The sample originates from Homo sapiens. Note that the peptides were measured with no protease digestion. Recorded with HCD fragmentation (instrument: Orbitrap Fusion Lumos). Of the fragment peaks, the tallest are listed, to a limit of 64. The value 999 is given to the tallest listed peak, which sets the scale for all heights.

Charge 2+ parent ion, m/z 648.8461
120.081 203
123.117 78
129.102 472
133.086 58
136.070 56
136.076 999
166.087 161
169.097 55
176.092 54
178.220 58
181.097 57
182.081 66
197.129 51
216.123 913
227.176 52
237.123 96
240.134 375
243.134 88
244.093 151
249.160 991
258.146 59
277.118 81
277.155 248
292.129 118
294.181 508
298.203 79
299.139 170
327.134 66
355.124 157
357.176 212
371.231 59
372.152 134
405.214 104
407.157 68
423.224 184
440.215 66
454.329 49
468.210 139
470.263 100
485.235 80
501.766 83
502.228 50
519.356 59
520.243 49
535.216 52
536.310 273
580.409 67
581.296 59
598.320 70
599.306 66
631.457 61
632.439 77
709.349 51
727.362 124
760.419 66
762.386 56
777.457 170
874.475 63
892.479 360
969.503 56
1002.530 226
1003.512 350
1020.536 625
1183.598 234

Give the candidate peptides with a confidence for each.
LYQDQILEKF
Confidence: very high
Also possible: n/a

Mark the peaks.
[(120.08, "imm. F"), (136.08, "imm. Y"), (166.09, "y1"), (227.18, "int IL"), (240.13, "int EK-H2O"), (243.13, "int LE"), (244.09, "int QD"), (249.16, "a2"), (258.15, "int EK"), (277.16, "b2"), (292.13, "int YQ"), (294.18, "y2"), (357.18, "int DQI"), (371.23, "int LEK"), (372.15, "int QDQ"), (405.21, "b3"), (407.16, "int YQD"), (423.22, "y3"), (470.26, "int DQIL"), (485.24, "int QDQI"), (501.77, "y8-H2O++"), (502.23, "b4-H2O"), (520.24, "b4"), (535.22, "int YQDQ"), (536.31, "y4"), (760.42, "y6-NH3"), (777.46, "y6"), (874.48, "b7"), (892.48, "y7"), (1002.53, "y8-H2O"), (1003.51, "b8"), (1020.54, "y8"), (1183.60, "y9")]

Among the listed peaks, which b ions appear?
b2, b3, b4, b7 and b8.